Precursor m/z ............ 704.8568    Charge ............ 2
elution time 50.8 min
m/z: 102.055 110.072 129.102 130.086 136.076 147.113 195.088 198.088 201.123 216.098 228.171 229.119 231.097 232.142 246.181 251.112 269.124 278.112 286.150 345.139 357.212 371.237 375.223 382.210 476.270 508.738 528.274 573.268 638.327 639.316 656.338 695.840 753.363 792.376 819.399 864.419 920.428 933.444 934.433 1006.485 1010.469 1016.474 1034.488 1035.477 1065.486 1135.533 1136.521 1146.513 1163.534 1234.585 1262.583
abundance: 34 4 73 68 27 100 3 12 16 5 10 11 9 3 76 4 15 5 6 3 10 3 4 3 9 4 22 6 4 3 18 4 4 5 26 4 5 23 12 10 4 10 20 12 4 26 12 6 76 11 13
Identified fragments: y1 (147.113) | y2 (246.181) | b9 (1163.534) | y1-H2O (129.102) | y1-NH3 (130.086) | a1 (102.055) | imm. Y (136.076) | a9 (1135.533) | b6 (819.399) | b7 (933.444) | b4 (528.274) | b8 (1034.488) | b5 (656.338) | int(EV-CO) (201.123) | b2-NH3 (269.124) | b10 (1262.583) | int(NT-H2O) (198.088) | int(EV) (229.119) | y3-H2O (357.212) | y2-H2O (228.171) | b8-H2O (1016.474) | y4 (476.270) | int(TE) (231.097) | b2 (286.150) | b9-NH3 (1146.513) | b9-H2O 2+ (573.268) | int(NT) (216.098) | int(YN) (278.112) | b8-H2O 2+ (508.738) | y8 (1010.469) | p-H2O 2+ (695.840) | y3 (375.223) | b5-H2O (638.327) | y7-NH3 (864.419) | a3 (371.237) | b5-NH3 (639.316) | int(NTE) (345.139) | b3-NH3 (382.210)
Interpretation: ERIEQYNTEVK
Reliability: 99%
Modifications: none
Precursor mass error: -0.3 ppm
Cleavages seen: 9 of 10
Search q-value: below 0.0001
Neutral mass: 1407.699 Da

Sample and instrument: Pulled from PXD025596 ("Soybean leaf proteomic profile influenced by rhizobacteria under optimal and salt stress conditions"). The sample was sourced from Glycine max. Conditions of this sample: material: leaf; setting: growth chamber, vermiculite; time: 28 days after planting. Peptides were produced with trypsin as the protease. These spectra were measured on Q Exactive HF.